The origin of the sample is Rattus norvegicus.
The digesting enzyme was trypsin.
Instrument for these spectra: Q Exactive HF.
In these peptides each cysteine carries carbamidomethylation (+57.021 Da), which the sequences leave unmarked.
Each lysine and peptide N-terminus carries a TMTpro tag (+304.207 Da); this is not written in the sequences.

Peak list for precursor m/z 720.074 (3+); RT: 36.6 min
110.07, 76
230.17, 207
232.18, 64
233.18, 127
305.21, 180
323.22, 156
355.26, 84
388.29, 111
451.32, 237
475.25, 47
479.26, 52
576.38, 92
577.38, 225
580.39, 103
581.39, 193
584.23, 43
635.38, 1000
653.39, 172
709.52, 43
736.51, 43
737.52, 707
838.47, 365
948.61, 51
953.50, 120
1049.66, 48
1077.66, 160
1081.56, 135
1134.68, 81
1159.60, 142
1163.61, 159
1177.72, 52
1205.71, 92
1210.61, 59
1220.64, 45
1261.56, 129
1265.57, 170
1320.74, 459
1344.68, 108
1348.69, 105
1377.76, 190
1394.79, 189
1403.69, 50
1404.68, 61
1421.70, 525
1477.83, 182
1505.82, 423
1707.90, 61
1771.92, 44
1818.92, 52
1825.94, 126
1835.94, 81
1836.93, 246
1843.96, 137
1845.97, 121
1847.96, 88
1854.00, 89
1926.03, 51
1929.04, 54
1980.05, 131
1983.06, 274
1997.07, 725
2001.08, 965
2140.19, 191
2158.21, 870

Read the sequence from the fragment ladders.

With a charge of 3+, the precursor at m/z 720.074 amounts to 2157.200 Da as a neutral molecule.

For the y series, read from the C-terminus and start from water plus a proton (19.018):
y1 451.32: +432.30 = K(+304.21)
y(n) 653.39: +202.07 = a gap that fits A + M, or D + S (order open)
y(n) 838.47: +185.08 = a gap that fits A + N, or G + Q (order open)
y(n) 953.50: +115.03 = D
y(n) 1081.56: +128.06 = a gap that fits Q, or A + G (order open)
y(n) 1210.61: +129.05 = E
y(n) 1421.70: +211.09 = a gap that fits N + P (order open)
From the last y ion to the intact peptide (MH+): 736.51 = K(+304.21) with the terminal +304.21

The b ions, taken from the N-terminus, build up from a proton (1.007):
b1 737.52: +736.51 = K(+304.21) with the terminal +304.21
b3 948.61: +211.09 = a gap that fits N + P (order open)
b4 1077.66: +129.05 = E
b5 1134.68: +57.02 = G
b6 1205.71: +71.03 = A
b7 1320.74: +115.03 = D
b8 1377.76: +57.02 = G
b9 1505.82: +128.06 = Q
b(n) 1707.90: +202.08 = a gap that fits A + M, or T + T (order open)
The gap from the last b ion to the whole peptide (MH+, less water) is 432.30, which corresponds to K(+304.21)

Together the steps give K[gap 211.09]EGADGQ[gap 202.08]K, with each open stretch written as its mass.

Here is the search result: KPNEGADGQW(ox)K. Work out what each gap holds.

The gap of 211.09 is PN, calculated 211.096.
The gap of 202.08 is W(ox), calculated 202.074.
Peptide mass: 2157.200 Da (calculated).

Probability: 0.90
Peak annotations: 635.38 is y2-H2O; 2158.21 is prec; 737.52 is b1; 1421.70 is y10; 1320.74 is b7; 1505.82 is b9; 838.47 is y4; 451.32 is y1; 1377.76 is b8; 1477.83 is a9; 305.21 is cleaved tag; 653.39 is y2; 1077.66 is b4; 1081.56 is y7; 953.50 is y5; 1205.71 is b6; 1134.68 is b5; 1404.68 is y10-NH3; 1707.90 is b10; 1210.61 is y8; 1177.72 is a6; 948.61 is b3; 1403.69 is y10-H2O; 1049.66 is a4; 584.23 is int(PNEGAD); 709.52 is a1